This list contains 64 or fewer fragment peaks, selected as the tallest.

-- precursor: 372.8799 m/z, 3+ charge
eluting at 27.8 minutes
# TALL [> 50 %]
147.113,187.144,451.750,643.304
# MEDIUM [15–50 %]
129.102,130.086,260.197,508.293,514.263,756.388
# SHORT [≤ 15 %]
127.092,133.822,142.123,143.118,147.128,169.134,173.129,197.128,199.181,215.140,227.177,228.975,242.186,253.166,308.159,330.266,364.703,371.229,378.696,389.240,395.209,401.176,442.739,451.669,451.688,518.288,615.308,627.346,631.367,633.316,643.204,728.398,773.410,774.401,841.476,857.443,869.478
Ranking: {"TLLREDELK": 0.99}
PTMs: none | Molecular formula: C48H85N13O17 | Calculated monoisotopic mass: 1115.6186 Da | Error: -0.7 ppm | Intensity explained: 71% | Backbone bonds with an ion: 7 of 8 | Measured neutral mass: 1115.618 Da | Order taken from the database: E5-D6
Peak assignments:
129.102 → y1-H2O+
130.086 → y1-NH3+
147.113 → y1+
187.144 → a2+
197.128 → b2-H2O+
199.181 → internal-LL-CO
215.140 → b2+
227.177 → internal-LL
242.186 → y2-H2O+
260.197 → y2+
364.703 → b6++
371.229 → y3-H2O+
389.240 → y3+
395.209 → y6++
401.176 → internal-RED
442.739 → y7-H2O++
451.750 → y7++
508.293 → y8++
514.263 → internal-LRED
615.308 → y5-H2O+
633.316 → y5+
728.398 → b6+
857.443 → b7+

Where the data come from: Conditions of this sample: organism: Metallosphaera javensis and Candidatus Micrarchaeota ARM-1; material: whole cells; treatment: co-culture with symbiont ARM-1. Protein digestion was performed with trypsin. Acquisition details: instrument Orbitrap Exploris 480, fragmentation HCD.